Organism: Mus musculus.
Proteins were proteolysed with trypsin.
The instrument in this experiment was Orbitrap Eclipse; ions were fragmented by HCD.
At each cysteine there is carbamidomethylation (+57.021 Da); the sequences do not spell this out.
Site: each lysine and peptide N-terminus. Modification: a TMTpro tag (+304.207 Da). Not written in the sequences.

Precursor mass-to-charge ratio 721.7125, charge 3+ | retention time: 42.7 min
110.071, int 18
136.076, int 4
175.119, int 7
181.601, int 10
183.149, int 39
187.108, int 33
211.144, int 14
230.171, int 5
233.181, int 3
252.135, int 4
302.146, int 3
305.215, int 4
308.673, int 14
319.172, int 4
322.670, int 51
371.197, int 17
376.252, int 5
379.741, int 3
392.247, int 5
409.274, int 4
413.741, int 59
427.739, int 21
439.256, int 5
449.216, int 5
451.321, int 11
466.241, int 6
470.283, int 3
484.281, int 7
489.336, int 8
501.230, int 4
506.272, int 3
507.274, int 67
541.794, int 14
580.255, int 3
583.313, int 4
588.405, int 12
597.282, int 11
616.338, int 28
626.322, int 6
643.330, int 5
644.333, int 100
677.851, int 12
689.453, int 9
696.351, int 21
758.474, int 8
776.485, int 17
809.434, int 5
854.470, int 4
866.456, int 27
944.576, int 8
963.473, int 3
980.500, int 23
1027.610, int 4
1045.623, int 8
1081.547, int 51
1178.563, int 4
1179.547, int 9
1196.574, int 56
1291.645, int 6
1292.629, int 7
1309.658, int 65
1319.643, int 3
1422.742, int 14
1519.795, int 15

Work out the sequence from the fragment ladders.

The precursor ion at m/z 721.7125 carries charge 3+, so its neutral mass is 2162.116 Da.

Here is the y series, read from the C-terminus and starting from water plus a proton (19.018):
y1 175.119: +156.101 = R
y3 319.172: +144.053 = maybe G + S; order not shown
y4 466.241: +147.069 = F
y5 597.282: +131.041 = M
y6 696.351: +99.069 = V
y7 809.434: +113.083 = L/I
y8 866.456: +57.022 = G
y9 980.500: +114.044 = N
y10 1081.547: +101.047 = T
y11 1196.574: +115.027 = D
y12 1309.658: +113.084 = L/I
y13 1422.742: +113.084 = L/I
y14 1519.795: +97.053 = P
Step from the last y ion to MH+: 643.33 = an unresolved gap

b series, read from the N-terminus, beginning at a proton (1.007):
b1 392.247: +391.240 = S with the terminal +304.21
b2 507.274: +115.027 = D
b3 644.333: +137.059 = H
b5 854.470: +210.137 = maybe L/I + P; order not shown

Putting the steps together: SDHPLLDTNGLVMF<gap 144.053>R. This is not a full sequence. Mass does not tell L from I, so L stands for either.

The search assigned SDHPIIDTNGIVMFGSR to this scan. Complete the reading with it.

GS accounts for the 144.053 gap (calc. 144.053).
Calculated mass 2162.111 Da; observed 2162.116 Da.

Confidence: firm, 99%
Ions assigned: b3 644.33, b2 507.27, y12 1309.66, y11 1196.57, b3^2 322.67, y10 1081.55, PI-CO internal 183.15, a3 616.34, y8 866.46, y9 980.50, b5^2 427.74, y6 696.35, immonium H 110.07, b4^2 371.20, y14 1519.80, b7^2 541.79, y13 1422.74, PI internal 211.14, b10^2 677.85, y5 597.28, y11-NH3 1179.55, y1 175.12, y12-NH3 1292.63, b6^2 484.28, y4 466.24, b3-H2O 626.32, y12-H2O 1291.65, b1 392.25, y7 809.43, PIID internal 439.26, y4-NH3 449.22, y11-H2O 1178.56, cleaved tag 305.22, b8-H2O^2 583.31, b5 854.47, y3 319.17, y5-NH3 580.26, y3-NH3 302.15, y9-NH3 963.47